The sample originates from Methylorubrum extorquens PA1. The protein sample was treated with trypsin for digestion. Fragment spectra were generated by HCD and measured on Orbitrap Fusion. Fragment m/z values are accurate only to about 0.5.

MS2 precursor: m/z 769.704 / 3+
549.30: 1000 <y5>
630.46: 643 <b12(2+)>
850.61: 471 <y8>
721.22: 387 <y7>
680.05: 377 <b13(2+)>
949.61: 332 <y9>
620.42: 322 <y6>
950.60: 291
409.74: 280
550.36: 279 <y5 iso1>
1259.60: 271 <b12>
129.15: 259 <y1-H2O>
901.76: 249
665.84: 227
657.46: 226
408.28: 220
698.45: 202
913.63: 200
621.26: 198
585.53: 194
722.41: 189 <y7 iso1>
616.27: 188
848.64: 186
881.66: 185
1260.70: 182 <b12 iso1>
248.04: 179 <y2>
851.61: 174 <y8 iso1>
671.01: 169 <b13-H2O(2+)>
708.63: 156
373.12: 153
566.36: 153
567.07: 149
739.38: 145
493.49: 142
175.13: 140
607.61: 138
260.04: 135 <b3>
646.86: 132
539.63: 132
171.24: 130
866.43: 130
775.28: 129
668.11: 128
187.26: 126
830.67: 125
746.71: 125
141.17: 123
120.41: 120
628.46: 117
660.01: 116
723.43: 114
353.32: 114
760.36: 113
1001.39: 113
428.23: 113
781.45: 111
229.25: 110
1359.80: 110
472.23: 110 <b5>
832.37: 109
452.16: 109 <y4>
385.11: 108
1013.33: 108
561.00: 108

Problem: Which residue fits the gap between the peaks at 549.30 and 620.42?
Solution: The gap is 71.12, which matches alanine (A), residue mass 71.04.

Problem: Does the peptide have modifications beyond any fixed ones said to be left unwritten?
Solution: No modifications to list.

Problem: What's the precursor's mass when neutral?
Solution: The value is 2306.090 Da, the product of (m/z − 1.00728) and 3.

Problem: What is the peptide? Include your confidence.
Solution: {"SGDVLGHEFMGEVVETAPGFTK": "98%"}

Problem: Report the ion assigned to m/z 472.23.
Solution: The peak at m/z 472.23 belongs to b5, i.e. the first 5 residues (SGDVL), charge 1+.

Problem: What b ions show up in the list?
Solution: b3, b5, b12 and b13.